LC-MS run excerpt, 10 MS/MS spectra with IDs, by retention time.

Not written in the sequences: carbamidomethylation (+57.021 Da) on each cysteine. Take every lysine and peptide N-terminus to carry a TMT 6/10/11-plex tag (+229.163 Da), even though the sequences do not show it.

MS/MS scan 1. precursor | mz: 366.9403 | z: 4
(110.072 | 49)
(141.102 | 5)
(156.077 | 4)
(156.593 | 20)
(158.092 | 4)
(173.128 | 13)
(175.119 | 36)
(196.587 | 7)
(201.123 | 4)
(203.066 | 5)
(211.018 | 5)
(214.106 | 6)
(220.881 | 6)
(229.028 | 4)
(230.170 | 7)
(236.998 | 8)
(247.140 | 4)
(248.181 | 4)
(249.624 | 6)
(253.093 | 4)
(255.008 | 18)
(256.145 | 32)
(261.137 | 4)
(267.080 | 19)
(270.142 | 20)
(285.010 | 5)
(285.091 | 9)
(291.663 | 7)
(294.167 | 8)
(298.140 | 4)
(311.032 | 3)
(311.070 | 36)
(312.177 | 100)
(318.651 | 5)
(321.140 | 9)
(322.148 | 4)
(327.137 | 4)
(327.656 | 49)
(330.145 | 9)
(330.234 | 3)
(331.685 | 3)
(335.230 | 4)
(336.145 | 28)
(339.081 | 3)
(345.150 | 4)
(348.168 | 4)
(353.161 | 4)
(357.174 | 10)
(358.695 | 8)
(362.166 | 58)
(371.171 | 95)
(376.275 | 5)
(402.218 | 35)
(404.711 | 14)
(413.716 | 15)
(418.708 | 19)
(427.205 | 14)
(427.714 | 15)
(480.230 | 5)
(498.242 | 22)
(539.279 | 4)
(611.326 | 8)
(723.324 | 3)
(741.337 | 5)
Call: GDHDSLLADHR
Chance of being right: 99%
Peak assignments: 110.07: immonium H, 156.59: y2 2+, 158.09: y1-NH3, 173.13: internal SL-CO, 175.12: y1, 201.12: internal SL, 203.07: internal DS, 214.11: y3 2+, 230.17: whole tag, 249.62: y4 2+, 253.09: internal DH, 261.14: b3-H2O 2+, 270.14: b3 2+, 294.17: y2-H2O, 312.18: y2, 318.65: b4-H2O 2+, 327.66: b4 2+, 362.17: b5-H2O 2+, 371.17: b5 2+, 402.22: b2, 418.71: b6-H2O 2+, 427.21: y3, 427.71: b6 2+, 480.23: y4-H2O, 498.24: y4, 539.28: b3, 611.33: y5, 723.32: b5-H2O, 741.34: b5

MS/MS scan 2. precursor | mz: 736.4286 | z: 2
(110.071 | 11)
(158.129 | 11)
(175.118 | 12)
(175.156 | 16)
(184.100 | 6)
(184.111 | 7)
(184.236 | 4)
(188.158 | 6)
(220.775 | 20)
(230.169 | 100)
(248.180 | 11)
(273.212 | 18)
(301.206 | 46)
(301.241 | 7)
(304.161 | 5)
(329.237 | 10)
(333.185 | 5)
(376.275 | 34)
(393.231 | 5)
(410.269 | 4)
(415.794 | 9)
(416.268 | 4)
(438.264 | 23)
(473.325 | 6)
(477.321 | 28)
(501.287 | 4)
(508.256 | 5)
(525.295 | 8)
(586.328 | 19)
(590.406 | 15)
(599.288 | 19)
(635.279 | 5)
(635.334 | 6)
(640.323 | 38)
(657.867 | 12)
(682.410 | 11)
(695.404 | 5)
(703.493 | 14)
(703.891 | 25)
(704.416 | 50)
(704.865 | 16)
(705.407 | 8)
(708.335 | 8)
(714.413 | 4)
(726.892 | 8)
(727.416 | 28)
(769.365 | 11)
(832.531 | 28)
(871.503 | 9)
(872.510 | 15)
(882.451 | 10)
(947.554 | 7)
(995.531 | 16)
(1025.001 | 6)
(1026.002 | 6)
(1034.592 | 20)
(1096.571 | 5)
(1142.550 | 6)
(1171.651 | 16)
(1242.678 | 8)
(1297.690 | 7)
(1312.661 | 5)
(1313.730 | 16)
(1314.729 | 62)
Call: AHSDELLTK
Chance of being right: 99%
Peak assignments: 110.07: immonium H, 230.17: whole tag, 273.21: a1, 301.21: b1, 376.28: y1, 410.27: a2, 438.26: b2, 477.32: y2, 525.30: b3, 586.33: y8 2+, 590.41: y3, 640.32: b4, 703.49: y4, 727.42: precursor-H2O 2+, 769.37: b5, 832.53: y5, 882.45: b6, 947.55: y6, 995.53: b7, 1034.59: y7, 1096.57: b8, 1171.65: y8

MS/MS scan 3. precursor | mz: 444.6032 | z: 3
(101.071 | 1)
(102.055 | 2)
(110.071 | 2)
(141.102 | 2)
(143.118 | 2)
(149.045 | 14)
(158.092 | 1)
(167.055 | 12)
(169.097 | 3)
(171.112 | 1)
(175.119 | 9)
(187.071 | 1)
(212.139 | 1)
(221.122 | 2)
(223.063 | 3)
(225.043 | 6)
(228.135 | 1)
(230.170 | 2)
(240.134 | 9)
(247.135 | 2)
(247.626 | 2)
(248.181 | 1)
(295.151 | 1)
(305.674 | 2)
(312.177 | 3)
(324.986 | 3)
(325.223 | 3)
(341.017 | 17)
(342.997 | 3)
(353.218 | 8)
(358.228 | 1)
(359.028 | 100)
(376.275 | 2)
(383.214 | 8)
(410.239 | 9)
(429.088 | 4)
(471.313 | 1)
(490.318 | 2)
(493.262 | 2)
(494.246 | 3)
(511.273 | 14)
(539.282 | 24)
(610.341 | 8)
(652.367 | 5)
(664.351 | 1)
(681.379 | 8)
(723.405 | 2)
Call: QIEELNK
Chance of being right: 90%
Peak assignments: 101.07: immonium Q, 102.06: immonium E, 230.17: whole tag, 358.23: b1, 376.28: y1, 471.31: b2, 490.32: y2

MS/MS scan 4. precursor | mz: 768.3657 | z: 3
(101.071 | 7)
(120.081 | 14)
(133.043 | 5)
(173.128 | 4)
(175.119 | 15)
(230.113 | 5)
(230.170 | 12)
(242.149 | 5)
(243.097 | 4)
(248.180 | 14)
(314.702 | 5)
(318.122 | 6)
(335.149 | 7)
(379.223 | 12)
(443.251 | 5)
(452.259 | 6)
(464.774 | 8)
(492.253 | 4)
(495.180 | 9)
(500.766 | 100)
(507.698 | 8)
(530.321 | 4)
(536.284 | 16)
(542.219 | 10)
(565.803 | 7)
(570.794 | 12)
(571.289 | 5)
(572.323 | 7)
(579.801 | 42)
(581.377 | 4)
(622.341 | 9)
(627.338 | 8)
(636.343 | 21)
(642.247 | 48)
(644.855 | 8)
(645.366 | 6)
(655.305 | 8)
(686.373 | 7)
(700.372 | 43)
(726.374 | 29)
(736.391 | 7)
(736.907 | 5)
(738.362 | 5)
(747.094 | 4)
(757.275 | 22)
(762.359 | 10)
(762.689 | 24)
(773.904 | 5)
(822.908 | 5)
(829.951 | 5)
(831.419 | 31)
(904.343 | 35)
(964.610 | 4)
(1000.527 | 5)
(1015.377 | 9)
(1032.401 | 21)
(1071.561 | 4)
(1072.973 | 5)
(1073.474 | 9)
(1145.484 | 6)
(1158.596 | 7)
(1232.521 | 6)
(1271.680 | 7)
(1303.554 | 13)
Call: IREEQDASLQFDFCCR
Chance of being right: 99%
Peak assignments: 101.07: immonium Q, 120.08: immonium F, 133.04: immonium C(cam), 175.12: y1, 230.17: whole tag, 242.15: internal LQ, 314.70: b3 2+, 318.12: y2-NH3, 335.15: y2, 379.22: b4 2+, 443.25: b5 2+, 492.25: b6-NH3 2+, 495.18: y3, 500.77: b6 2+, 507.70: y7-H2O 2+, 536.28: b7 2+, 570.79: b8-H2O 2+, 571.29: b8-NH3 2+, 579.80: b8 2+, 627.34: b9-H2O 2+, 636.34: b9 2+, 642.25: y4, 700.37: b10 2+, 757.28: y5, 762.36: precursor-H2O 3+, 762.69: precursor-NH3 3+, 773.90: b11 2+, 822.91: b12-NH3 2+, 831.42: b12 2+, 904.34: y6, 1000.53: b6, 1015.38: y7-NH3, 1032.40: y7, 1071.56: b7, 1145.48: y8, 1158.60: b8, 1232.52: y9, 1271.68: b9, 1303.55: y10

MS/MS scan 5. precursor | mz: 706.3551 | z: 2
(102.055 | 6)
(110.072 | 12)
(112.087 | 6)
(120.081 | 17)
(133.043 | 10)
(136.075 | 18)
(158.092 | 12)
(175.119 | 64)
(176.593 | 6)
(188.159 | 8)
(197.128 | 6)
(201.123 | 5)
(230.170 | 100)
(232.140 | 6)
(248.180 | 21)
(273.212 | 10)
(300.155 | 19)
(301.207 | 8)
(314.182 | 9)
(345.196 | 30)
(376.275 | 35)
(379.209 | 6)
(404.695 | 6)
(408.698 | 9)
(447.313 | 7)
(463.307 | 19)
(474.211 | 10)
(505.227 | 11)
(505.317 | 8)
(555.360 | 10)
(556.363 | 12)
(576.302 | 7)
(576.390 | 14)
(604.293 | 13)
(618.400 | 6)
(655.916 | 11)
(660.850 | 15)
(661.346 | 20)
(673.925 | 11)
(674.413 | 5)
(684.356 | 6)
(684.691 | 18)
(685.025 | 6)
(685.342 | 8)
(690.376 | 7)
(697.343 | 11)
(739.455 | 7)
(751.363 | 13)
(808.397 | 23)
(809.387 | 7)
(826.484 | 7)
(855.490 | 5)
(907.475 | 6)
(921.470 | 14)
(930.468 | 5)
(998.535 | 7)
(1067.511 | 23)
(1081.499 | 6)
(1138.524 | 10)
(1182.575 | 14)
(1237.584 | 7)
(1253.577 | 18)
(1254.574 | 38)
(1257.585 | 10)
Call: DCVFGLCGVR
Chance of being right: 99%
Peak assignments: 112.09: immonium R-NH3, 120.08: immonium F, 133.04: immonium C(cam), 158.09: y1-NH3, 175.12: y1, 230.17: whole tag, 314.18: y3-NH3, 345.20: b1, 474.21: y4-NH3, 505.23: b2, 576.30: a3, 604.29: b3, 661.35: y6, 697.34: precursor-H2O 2+, 751.36: b4, 907.48: y8, 921.47: b6, 1067.51: y9, 1081.50: b7, 1138.52: b8, 1237.58: b9

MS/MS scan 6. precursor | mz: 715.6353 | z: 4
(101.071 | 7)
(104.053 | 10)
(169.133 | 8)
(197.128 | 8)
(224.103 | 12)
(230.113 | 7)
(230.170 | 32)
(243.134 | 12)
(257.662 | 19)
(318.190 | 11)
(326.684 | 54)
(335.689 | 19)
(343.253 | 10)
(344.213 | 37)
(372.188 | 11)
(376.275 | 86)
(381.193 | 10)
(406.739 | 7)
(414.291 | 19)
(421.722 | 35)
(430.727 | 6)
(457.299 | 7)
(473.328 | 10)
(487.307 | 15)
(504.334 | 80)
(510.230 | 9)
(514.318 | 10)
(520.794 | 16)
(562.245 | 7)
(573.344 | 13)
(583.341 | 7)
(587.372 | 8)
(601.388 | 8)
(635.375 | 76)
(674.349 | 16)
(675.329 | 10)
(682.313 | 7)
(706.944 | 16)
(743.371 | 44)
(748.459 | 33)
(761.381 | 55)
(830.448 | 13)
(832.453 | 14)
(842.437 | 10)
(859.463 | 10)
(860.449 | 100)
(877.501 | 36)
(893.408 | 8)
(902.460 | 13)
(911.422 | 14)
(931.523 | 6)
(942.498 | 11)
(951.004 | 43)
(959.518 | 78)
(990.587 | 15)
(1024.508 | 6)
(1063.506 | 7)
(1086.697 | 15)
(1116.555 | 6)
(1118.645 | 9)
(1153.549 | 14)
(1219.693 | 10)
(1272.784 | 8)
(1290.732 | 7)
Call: NLGCSVVPSGPGNTATQIEIMQK
Chance of being right: 99%
Peak assignments: 101.07: immonium Q, 104.05: immonium M, 169.13: internal VP-CO, 197.13: internal VP, 230.11: internal TQ, 230.17: whole tag, 243.13: internal IE, 318.19: y3 2+, 344.21: b1, 376.28: y1, 457.30: b2, 487.31: y2-NH3, 504.33: y2, 510.23: internal PSGPGN, 514.32: b3, 635.38: y3, 674.35: b4, 743.37: b5-H2O, 748.46: y4, 761.38: b5, 830.45: y13 2+, 832.45: a6, 842.44: b6-H2O, 860.45: b6, 877.50: y5, 931.52: a7, 942.50: b7-NH3, 951.00: y16 2+, 959.52: b7, 990.59: y6, 1118.65: y7, 1219.69: y8, 1290.73: y9

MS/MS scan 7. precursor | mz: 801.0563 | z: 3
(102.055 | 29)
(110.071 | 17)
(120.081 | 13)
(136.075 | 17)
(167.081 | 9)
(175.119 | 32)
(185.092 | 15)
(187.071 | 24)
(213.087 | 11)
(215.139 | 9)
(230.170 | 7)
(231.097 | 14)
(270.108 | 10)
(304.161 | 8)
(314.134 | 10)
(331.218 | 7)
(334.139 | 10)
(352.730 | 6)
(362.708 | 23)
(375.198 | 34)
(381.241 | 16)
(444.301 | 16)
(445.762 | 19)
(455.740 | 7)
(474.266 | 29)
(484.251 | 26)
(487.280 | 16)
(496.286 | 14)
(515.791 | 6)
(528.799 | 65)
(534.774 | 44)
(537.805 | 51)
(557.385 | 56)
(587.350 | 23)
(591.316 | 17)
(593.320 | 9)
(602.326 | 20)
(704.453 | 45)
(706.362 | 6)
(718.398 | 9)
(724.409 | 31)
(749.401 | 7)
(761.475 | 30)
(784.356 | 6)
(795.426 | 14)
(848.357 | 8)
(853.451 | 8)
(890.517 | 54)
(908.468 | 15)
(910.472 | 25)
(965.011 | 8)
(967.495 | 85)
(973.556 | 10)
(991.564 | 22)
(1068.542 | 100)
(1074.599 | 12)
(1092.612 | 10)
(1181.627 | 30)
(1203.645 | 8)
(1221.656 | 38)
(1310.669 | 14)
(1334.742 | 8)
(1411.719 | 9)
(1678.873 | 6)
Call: LYDQIGTYLDAAGPM[+15.9949]DQER
Chance of being right: 90%
Peak assignments: 102.06: immonium E, 136.08: immonium Y, 175.12: y1, 230.17: whole tag, 304.16: y2, 749.40: b4, 784.36: y7-CH4SO, 848.36: y7, 1411.72: b10

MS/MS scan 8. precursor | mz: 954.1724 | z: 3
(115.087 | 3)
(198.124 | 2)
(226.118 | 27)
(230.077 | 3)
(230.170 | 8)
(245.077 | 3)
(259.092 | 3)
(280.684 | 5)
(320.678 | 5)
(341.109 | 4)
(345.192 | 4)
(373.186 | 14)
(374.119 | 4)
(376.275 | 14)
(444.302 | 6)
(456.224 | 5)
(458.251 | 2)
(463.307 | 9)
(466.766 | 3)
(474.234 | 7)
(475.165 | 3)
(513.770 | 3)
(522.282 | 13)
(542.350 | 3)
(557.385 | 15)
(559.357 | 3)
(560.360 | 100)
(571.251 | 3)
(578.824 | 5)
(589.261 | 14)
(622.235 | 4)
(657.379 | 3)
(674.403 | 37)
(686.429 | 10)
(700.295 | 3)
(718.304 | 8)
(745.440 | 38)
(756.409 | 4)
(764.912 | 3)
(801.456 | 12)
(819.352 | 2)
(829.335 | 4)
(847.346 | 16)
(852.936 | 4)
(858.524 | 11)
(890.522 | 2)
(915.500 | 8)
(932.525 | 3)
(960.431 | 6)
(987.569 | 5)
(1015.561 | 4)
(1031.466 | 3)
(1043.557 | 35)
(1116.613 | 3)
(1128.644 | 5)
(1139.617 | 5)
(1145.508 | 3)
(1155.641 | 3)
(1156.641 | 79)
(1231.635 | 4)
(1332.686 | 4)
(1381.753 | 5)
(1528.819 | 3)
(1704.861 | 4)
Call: TLIEDNQLPQFTDEEIANPSK
Chance of being right: 99%
Peak assignments: 198.12: internal PQ-CO, 226.12: internal PQ, 230.08: internal DN, 230.17: whole tag, 245.08: internal ED, 259.09: internal EE, 280.68: y3 2+, 373.19: internal PQF, 374.12: internal DEE, 376.28: y1, 444.30: b2, 463.31: y2, 474.23: internal PQFT, 475.17: internal TDEE, 542.35: y3-H2O, 557.39: b3, 560.36: y3, 589.26: internal PQFTD, 657.38: y4-NH3, 674.40: y4, 686.43: b4, 718.30: internal PQFTDE, 745.44: y5, 801.46: b5, 852.94: y13 2+, 858.52: y6, 915.50: b6, 987.57: y7, 1015.56: a7, 1043.56: b7, 1116.61: y8, 1128.64: a8, 1139.62: b8-NH3, 1156.64: b8, 1231.64: y9, 1332.69: y10, 1381.75: b10, 1528.82: b11, 1704.86: y13

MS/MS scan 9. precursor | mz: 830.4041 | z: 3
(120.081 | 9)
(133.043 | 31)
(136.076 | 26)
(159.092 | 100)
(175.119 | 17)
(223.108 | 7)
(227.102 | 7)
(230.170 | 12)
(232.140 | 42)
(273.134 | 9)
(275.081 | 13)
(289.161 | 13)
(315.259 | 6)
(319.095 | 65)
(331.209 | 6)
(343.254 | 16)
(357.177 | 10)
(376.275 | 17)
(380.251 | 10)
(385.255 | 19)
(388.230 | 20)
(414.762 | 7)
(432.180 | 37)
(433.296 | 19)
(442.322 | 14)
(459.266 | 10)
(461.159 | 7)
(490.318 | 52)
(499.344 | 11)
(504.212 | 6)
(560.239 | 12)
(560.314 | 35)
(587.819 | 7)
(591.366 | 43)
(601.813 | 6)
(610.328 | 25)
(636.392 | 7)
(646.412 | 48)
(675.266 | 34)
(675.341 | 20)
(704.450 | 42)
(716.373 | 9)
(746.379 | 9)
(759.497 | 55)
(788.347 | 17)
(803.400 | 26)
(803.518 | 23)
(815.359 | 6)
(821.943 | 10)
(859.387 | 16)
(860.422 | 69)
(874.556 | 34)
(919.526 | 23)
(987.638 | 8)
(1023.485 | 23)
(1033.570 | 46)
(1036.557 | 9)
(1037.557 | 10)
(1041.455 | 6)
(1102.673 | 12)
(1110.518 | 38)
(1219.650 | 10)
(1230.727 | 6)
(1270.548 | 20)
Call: IVGFLCNWCSYGGADTAGVGR
Chance of being right: 99%
Peak assignments: 120.08: immonium F, 133.04: immonium C(cam), 136.08: immonium Y, 159.09: immonium W, 175.12: y1, 230.17: whole tag, 232.14: y2, 275.08: internal CN, 315.26: a1, 331.21: y3, 343.25: b1, 388.23: y4, 442.32: b2, 459.27: y5, 461.16: internal CNW, 499.34: b3, 560.31: y6, 646.41: b4, 675.34: y7, 746.38: y8, 759.50: b5, 803.40: y9, 860.42: y10, 919.53: b6, 1023.49: y11, 1033.57: b7, 1110.52: y12, 1219.65: b8, 1270.55: y13

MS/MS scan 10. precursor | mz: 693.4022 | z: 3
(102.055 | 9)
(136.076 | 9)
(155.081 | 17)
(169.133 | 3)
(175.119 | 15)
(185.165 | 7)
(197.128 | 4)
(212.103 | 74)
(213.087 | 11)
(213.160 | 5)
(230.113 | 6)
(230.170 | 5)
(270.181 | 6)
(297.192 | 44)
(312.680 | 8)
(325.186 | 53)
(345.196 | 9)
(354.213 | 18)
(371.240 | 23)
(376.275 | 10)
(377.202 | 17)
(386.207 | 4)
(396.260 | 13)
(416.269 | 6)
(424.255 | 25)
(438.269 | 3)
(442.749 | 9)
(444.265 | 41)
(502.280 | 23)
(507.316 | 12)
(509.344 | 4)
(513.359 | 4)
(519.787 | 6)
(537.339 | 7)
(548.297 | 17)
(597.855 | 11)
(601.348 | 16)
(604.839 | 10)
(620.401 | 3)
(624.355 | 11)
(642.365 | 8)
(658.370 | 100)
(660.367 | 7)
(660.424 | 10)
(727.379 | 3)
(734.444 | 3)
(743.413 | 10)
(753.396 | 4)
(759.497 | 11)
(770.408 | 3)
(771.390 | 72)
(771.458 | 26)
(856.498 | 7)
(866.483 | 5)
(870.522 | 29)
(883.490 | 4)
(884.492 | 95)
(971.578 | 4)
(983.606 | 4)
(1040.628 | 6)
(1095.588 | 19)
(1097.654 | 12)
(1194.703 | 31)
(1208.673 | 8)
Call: DVPTELPGGLVLGVMPVR
Chance of being right: 99%
Peak assignments: 102.06: immonium E, 155.08: internal PG, 169.13: internal VP-CO, 175.12: y1, 185.17: internal LV-CO, 197.13: internal VP, 212.10: internal PGG, 213.16: internal LV, 230.17: whole tag, 270.18: internal GLV, 325.19: internal LPGG, 345.20: b1, 354.21: y3-NH3, 371.24: y3, 416.27: a2, 424.26: internal PGGLV, 444.27: b2, 502.28: y4, 537.34: internal PGGLVL, 597.86: y12 2+, 601.35: y5, 624.36: b4-H2O, 642.37: b4, 658.37: y6, 753.40: b5-H2O, 771.46: y7, 856.50: a6, 866.48: b6-H2O, 870.52: y8, 884.49: b6, 983.61: y9, 1040.63: y10, 1095.59: b9, 1097.65: y11, 1194.70: y12, 1208.67: b10

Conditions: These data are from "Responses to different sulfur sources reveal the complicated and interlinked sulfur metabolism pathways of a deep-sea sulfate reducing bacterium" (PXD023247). Sample species: Oceanidesulfovibrio marinus. For digestion, trypsin was used. MS2 spectra: HCD, acquired on Q Exactive Plus.